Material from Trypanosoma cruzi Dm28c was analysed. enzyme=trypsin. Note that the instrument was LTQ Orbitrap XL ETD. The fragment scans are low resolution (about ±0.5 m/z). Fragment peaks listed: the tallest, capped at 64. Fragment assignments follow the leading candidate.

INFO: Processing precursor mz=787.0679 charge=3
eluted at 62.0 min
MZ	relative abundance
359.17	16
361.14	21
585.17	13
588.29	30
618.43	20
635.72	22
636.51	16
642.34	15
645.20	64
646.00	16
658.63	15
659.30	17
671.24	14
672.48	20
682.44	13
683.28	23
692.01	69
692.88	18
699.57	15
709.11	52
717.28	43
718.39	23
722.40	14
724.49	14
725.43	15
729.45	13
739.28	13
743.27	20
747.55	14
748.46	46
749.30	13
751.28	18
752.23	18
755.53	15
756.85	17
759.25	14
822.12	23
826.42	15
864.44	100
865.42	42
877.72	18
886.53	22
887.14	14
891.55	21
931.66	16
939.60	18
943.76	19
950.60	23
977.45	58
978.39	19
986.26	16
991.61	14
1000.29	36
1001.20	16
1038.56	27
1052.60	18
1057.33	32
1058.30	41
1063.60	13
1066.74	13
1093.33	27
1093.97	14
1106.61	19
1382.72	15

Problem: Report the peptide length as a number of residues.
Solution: It contains 21 residues.

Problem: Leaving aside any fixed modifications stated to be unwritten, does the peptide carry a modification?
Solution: Modifications to report: none.

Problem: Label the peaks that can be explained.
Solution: y3 +DAR (361.14) | y5 +QV (588.29) | y6 +E (717.28) | y6 2+ (359.17) | y7 +F (864.44) | y8 +I (977.45) | y9 +E (1106.61) | b7 (725.43) | b9 +DV (939.60) | b10 +V (1038.56) | b13 +SQE (1382.72) | b13 2+ (692.01) | b14 2+ +I (748.46) | b15 2+ +F (822.12) | b16 2+ +E (886.53) | b17 2+ +Q (950.60) | b18 2+ +V (1000.29) | b19 2+ +D (1057.33) | b20 2+ +A (1093.33) | y6 13C (718.39) | y7 13C (865.42) | y8 13C (978.39)

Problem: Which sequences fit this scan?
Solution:
1. IDGSRPVDVVSQEIFEQVDAR [99%]

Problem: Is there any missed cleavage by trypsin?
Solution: Zero missed sites.

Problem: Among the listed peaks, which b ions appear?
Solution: b7, b9, b10, b13, b14, b15, b16, b17, b18, b19 and b20.